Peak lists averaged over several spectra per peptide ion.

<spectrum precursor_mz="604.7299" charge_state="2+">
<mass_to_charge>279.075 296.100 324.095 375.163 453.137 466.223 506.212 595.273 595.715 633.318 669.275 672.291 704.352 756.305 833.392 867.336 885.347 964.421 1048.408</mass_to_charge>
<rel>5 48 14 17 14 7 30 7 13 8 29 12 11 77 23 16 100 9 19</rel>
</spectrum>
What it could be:
1. C[Carbamidomethyl]YESYSEDR (almost certain, 99%)
Formula: C49H69N13O21S; Calculated mass: 1207.4452 Da; Intensity explained: 79%; Bonds covered: 5 of 8; Order not fixed by the main ion series: S6-R9
Ions assigned: {"a2": 296.100, "b2": 324.095, "b3": 453.137, "y4": 506.212, "precursor-H2O++": 595.715, "y5": 669.275, "y6": 756.305, "y7-H2O": 867.336, "y7": 885.347, "y8": 1048.408}

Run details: Species of origin: Zea mays. The experiment used CID for fragmentation.